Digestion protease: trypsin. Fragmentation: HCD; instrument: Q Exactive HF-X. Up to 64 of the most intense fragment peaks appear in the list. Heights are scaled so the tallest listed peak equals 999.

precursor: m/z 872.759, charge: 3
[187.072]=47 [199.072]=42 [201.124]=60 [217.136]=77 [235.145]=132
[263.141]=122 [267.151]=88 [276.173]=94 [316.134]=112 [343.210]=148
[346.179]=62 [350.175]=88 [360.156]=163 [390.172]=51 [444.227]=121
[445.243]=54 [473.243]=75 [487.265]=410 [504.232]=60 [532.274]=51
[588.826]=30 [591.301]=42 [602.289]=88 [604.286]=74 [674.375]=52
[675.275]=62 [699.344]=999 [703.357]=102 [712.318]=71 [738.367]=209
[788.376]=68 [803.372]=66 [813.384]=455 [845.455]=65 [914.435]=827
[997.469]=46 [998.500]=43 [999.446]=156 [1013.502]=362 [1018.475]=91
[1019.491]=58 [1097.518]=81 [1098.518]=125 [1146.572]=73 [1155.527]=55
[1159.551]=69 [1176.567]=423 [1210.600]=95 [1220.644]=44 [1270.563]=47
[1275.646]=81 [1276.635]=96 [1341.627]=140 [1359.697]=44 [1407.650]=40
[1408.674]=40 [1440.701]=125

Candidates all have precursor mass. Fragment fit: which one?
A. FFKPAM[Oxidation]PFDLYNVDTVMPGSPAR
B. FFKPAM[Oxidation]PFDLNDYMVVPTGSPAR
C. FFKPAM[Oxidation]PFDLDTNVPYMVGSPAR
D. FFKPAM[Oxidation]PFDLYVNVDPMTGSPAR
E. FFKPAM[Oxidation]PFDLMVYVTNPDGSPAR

Answer: E

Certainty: confident, 99%
Identified fragments: y3 +PAR 343.210 | y5 +GS 487.265 | y6 +D 602.289 | y7 +P 699.344 | y7++ 350.175 | y8 +N 813.384 | y9 +T 914.435 | y10 +V 1013.502 | y11 +Y 1176.567 | y12 +V 1275.646 | b6 738.367 | b9 +PFD 1097.518 | b10 +L 1210.600 | b11 +M 1341.627 | b12 +V 1440.701 | y11-NH3 1159.551 | a2 267.151 | VT internal 201.124 | VY-CO internal 235.145 | VY internal 263.141 | FK internal 276.173 | PAM[Oxidation] internal 316.134 | PFD internal 360.156 | KPAM[Oxidation] internal 444.227 | PFDL internal 473.243 | PFDLM internal 604.286